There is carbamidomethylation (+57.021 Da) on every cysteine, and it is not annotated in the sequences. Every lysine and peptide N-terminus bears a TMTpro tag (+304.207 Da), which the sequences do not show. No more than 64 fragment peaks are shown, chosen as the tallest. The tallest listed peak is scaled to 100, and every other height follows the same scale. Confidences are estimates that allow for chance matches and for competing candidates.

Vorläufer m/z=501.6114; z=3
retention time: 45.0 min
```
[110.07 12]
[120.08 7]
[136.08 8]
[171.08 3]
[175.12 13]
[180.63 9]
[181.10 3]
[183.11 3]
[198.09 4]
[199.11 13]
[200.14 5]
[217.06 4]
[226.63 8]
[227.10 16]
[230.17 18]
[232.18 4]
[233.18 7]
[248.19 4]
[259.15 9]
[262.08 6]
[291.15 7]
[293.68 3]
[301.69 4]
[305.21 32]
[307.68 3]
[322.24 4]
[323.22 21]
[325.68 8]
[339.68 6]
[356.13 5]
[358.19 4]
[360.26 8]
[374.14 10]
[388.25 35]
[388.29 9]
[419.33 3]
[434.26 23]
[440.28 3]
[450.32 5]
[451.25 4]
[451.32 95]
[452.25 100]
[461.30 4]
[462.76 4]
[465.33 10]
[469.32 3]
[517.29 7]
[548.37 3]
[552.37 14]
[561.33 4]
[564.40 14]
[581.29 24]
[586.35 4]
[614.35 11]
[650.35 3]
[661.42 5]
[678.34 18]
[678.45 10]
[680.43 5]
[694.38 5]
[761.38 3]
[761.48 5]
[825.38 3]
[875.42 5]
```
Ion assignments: 451.32 is y1 | 564.40 is y2 | 678.45 is y3 | 452.25 is b1 | 678.34 is b3 | 825.38 is b4 | 661.42 is y3-NH3 | 761.48 is y4-CH4SO | 614.35 is b3-CH4SO | 761.38 is b4-CH4SO | 875.42 is b5-CH4SO | 650.35 is a3 | 356.13 is internal PEM(ox)-H2O | 374.14 is internal PEM(ox) | 305.21 is cleaved tag
Sequence: M(ox)PEM(ox)NIK
Probability: 0.99
Close rivals: -
Chemical formula: C52[13C]14H113N11[15N]4O19S2; Mass error: -0.4 ppm; Intensity explained: 45%; Bond coverage: 5 of 6; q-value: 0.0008; Protein: Neuroblast differentiation-associated protein AHNAK (AHNAK, Q09666); Taxon: Homo sapiens; Order taken from the database: P2-E3

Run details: Sample from Homo sapiens. Proteins were subjected to digestion with trypsin. Spectra were recorded on Orbitrap Exploris 480 using HCD fragmentation.